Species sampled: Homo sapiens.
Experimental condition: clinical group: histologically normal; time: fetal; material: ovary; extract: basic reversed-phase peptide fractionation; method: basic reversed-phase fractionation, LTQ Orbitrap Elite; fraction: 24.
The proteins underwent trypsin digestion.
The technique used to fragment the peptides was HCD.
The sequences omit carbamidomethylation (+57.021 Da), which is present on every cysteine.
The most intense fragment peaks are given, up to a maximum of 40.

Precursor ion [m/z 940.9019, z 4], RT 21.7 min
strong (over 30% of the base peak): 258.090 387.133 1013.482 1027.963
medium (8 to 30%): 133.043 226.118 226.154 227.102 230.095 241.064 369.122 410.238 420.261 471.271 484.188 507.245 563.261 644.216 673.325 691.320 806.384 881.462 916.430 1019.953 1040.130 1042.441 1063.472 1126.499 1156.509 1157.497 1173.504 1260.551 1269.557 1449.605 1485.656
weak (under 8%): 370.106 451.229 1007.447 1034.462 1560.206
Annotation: 563.261 -> y4, 691.320 -> y5, 916.430 -> y7, 1013.482 -> y8, 507.245 -> y8^2, 1173.504 -> y9, 1260.551 -> y10, 1485.656 -> y12, 1027.963 -> y17^2, 1156.509 -> y19^2, 1269.557 -> y21^2, 1007.447 -> y25^3, 258.090 -> b2, 387.133 -> b3, 484.188 -> b4, 644.216 -> b5, 1063.472 -> b9, 1449.605 -> b12, 369.122 -> b3-H2O, 133.043 -> a1, 230.095 -> a2, 226.118 -> internal-PQ, 226.154 -> internal-PK, 227.102 -> internal-PE, 410.238 -> internal-PPSK, 420.261 -> internal-PPPK, 451.229 -> internal-PPQQ
Proposed sequence: CPEPCPPPKCPEPCPPSKCPQSCPPQQCQQK
Match probability: 99%
Formula: C154H242N46O50S7; Calculated monoisotopic mass: 3759.5853 Da; Source protein: Small proline-rich protein 2F (SPRR2F, Q96RM1); Protein positions: 23-53; Organism: Homo sapiens; Order taken from the database: C1-P2, P7-K9, P11-E12, P13-C14, P15-C19, P20-Q21, P25-Q26, C28-K31